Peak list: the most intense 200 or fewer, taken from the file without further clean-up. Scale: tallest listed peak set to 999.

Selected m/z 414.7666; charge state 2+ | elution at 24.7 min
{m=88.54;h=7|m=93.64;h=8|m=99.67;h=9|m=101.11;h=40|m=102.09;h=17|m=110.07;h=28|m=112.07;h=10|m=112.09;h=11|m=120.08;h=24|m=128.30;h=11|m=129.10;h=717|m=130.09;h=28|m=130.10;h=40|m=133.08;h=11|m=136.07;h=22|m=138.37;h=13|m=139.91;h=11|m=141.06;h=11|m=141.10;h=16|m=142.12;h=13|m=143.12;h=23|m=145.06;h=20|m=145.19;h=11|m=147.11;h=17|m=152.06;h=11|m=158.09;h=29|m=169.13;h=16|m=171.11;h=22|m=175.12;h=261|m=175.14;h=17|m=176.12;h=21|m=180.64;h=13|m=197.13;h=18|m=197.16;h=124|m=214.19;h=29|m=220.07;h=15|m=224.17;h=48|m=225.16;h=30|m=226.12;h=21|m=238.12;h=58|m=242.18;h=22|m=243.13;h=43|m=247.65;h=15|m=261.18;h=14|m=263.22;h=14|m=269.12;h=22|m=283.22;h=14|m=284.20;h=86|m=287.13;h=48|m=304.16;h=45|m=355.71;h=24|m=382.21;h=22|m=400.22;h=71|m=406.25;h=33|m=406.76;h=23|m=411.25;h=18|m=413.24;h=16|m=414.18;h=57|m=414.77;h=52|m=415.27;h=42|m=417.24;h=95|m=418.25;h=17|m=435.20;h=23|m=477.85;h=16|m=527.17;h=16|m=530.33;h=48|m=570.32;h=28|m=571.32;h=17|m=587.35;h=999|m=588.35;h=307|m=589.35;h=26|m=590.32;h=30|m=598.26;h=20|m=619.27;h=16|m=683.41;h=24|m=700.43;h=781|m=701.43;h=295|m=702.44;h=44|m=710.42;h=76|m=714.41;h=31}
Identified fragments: 101.11 a1, 112.09 immonium R-NH3, 143.12 int. LG-CO, 158.09 y1-NH3, 171.11 int. LG, 175.12 y1, 176.12 y1 M+1, 214.19 a2, 224.17 b2-H2O, 225.16 b2-NH3, 242.18 b2, 243.13 int. LE, 284.20 int. LGI, 287.13 y2-NH3, 304.16 y2, 400.22 y3-NH3, 406.25 parent-NH3(2+), 406.76 parent-NH3(2+) M+1, 413.24 int. GILE, 414.77 parent(2+), 415.27 parent(2+) M+1, 417.24 y3, 418.25 y3 M+1, 530.33 y4, 570.32 y5-NH3, 571.32 y5-NH3 M+1, 587.35 y5, 588.35 y5 M+1, 589.35 y5 M+2, 683.41 y6-NH3, 700.43 y6, 701.43 y6 M+1, 702.44 y6 M+2
ID: KLGILER (confidence 85%); alternatively KIGLIER (confidence 10%)
The sequence fits with Ile and with Leu.
Modifications: none
Formula: C37H69N11O10
Monoisotopic mass: 827.5229 Da
Precursor mass error: -5.1 ppm
Matched intensity: 68%
Bonds covered: 6 of 6
Stretches of unproven order: none

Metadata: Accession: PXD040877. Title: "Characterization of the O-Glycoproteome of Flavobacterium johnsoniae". Sample source (organism): Flavobacterium johnsoniae UW101. Experimental condition: strain: UW101; material: soluble fraction; extract: SDS-PAGE gel bands, trypsin digest. Proteins were proteolysed with trypsin. The spectra were recorded on Orbitrap Fusion Lumos.